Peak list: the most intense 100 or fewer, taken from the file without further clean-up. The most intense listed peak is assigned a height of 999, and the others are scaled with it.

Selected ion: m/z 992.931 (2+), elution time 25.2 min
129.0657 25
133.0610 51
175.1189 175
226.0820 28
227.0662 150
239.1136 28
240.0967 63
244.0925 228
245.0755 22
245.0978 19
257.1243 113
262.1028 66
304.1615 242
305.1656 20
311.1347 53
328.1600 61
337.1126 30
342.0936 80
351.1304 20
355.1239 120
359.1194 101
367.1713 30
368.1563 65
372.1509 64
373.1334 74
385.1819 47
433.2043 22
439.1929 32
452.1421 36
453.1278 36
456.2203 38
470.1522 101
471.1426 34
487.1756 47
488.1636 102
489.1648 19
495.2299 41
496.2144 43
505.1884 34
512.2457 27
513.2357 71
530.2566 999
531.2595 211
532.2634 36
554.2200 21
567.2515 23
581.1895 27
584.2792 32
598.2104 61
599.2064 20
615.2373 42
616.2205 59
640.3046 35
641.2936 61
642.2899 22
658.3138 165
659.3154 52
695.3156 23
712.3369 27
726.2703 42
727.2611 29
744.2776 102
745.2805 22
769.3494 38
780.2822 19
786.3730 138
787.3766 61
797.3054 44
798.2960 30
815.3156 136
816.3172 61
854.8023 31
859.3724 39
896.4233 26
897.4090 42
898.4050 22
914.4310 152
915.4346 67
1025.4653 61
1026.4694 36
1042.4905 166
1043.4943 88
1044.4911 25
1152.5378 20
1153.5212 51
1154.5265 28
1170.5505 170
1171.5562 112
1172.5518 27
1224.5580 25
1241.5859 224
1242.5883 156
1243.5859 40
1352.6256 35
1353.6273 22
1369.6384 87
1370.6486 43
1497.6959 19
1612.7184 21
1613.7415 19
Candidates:
1. [Acetyl]-SDQDQQAQQQQQPEER (99%)
Formula: C77H121N27O35; Calculated mass: 1983.8518 Da; Bonds covered: 14 of 15; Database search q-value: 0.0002; From protein: Cell division cycle protein 48 (PTSG_01991, F2TZJ8); Residues whose order the peaks leave open: S1-D2
Peak assignments: [(175.1189, "y1"), (304.1615, "y2"), (433.2043, "y3"), (530.2566, "y4"), (658.3138, "y5"), (786.3730, "y6"), (914.4310, "y7"), (1042.4905, "y8"), (1170.5505, "y9"), (1241.5859, "y10"), (1369.6384, "y11"), (1497.6959, "y12"), (1612.7184, "y13"), (245.0755, "b2"), (373.1334, "b3"), (488.1636, "b4"), (616.2205, "b5"), (744.2776, "b6"), (815.3156, "b7"), (512.2457, "y4-H2O"), (640.3046, "y5-H2O"), (641.2936, "y5-NH3"), (769.3494, "y6-NH3"), (896.4233, "y7-H2O"), (897.4090, "y7-NH3"), (1025.4653, "y8-NH3"), (1152.5378, "y9-H2O"), (1153.5212, "y9-NH3"), (1224.5580, "y10-NH3"), (1352.6256, "y11-NH3"), (227.0662, "b2-H2O"), (355.1239, "b3-H2O"), (470.1522, "b4-H2O"), (598.2104, "b5-H2O"), (726.2703, "b6-H2O"), (797.3054, "b7-H2O"), (798.2960, "b7-NH3"), (244.0925, "int. DQ"), (257.1243, "int. QQ"), (328.1600, "int. QQA"), (359.1194, "int. DQD"), (372.1509, "int. QDQ"), (385.1819, "int. QQQ"), (456.2203, "int. QQAQ"), (487.1756, "int. DQDQ"), (245.0978, "int. DQ isotope"), (305.1656, "y2 isotope"), (489.1648, "b4 isotope"), (531.2595, "y4 isotope"), (532.2634, "y4 2nd isotope"), (659.3154, "y5 isotope"), (745.2805, "b6 isotope"), (787.3766, "y6 isotope"), (816.3172, "b7 isotope"), (898.4050, "y7-NH3 isotope"), (915.4346, "y7 isotope"), (1026.4694, "y8-NH3 isotope"), (1043.4943, "y8 isotope"), (1044.4911, "y8 2nd isotope"), (1154.5265, "y9-NH3 isotope"), (1171.5562, "y9 isotope"), (1172.5518, "y9 2nd isotope"), (1242.5883, "y10 isotope"), (1243.5859, "y10 2nd isotope"), (1353.6273, "y11-NH3 isotope"), (1370.6486, "y11 isotope")]

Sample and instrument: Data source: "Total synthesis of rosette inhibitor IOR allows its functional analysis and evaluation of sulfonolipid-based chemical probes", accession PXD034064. The digesting enzyme was trypsin.